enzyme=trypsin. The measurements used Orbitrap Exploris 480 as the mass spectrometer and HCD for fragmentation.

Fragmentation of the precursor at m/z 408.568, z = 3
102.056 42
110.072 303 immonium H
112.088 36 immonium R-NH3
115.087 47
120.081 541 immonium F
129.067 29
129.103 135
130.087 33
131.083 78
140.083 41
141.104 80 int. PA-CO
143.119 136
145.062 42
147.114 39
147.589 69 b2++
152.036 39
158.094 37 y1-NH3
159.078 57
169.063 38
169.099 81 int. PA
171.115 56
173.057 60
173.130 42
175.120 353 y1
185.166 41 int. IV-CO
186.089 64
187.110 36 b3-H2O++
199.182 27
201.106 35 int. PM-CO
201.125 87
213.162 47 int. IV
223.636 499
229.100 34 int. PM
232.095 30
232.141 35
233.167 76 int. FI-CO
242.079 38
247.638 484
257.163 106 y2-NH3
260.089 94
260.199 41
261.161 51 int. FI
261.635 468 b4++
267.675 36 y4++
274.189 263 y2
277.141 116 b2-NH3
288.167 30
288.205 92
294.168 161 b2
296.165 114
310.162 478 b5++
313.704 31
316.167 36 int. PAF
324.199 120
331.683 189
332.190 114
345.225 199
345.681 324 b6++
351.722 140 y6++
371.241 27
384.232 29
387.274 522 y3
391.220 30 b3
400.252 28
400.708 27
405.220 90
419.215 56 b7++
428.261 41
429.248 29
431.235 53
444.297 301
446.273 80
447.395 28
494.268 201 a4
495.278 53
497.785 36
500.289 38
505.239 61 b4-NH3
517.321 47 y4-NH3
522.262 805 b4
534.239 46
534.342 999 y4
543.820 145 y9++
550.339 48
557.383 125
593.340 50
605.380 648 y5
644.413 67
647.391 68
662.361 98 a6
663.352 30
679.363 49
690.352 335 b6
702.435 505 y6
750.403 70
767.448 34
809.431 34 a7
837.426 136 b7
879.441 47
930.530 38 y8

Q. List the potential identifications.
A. HRPMPAFIVR
Match confidence: 99%

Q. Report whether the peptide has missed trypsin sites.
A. The peptide contains none.